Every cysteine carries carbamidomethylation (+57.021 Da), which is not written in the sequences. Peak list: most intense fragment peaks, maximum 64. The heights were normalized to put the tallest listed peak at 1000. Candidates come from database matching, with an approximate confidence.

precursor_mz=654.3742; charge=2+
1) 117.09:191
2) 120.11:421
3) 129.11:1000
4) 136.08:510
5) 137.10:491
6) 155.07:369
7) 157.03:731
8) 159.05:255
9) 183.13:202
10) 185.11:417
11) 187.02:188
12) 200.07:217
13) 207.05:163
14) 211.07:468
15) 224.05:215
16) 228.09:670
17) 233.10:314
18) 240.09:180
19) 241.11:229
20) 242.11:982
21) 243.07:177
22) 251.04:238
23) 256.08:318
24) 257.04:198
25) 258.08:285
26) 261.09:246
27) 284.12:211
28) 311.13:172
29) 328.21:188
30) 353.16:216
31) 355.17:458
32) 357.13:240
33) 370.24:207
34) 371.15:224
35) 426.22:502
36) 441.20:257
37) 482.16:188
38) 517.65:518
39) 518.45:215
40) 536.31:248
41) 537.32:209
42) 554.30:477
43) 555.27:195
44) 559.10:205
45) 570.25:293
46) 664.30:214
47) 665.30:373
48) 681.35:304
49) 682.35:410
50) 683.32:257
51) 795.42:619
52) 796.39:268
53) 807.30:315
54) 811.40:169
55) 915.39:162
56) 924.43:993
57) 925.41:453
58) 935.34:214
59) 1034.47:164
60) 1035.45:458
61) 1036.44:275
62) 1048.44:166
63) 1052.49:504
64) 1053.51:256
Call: GVVQELQQAISK(+8.01) (confidence 99%)
Calculated monoisotopic mass: 1306.7336 Da
Mass error: +0.2 ppm
Explained intensity: 49%
Bond coverage: 10 of 11
Species: Homo sapiens
Residues whose order the peaks leave open: G1-V2
Fragment annotation:
129.11	a2
155.07	y1
157.03	b2
224.05	y2-H2O
228.09	a3
242.11	y2
256.08	b3
355.17	y3
426.22	y4
536.31	y5-H2O
554.30	y5
555.27	y5 M+1
664.30	y6-H2O
682.35	y6
795.42	y7
796.39	y7 M+1
924.43	y8
925.41	y8 M+1
935.34	b9-H2O
1034.47	y9-H2O
1048.44	b10-H2O
1052.49	y9
1053.51	y9 M+1

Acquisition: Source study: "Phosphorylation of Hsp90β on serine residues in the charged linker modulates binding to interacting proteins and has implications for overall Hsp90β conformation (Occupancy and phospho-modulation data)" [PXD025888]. The sample was obtained from Homo sapiens. Data acquired on Orbitrap Fusion. Fragments were measured at unit resolution, so match them within 0.5 m/z.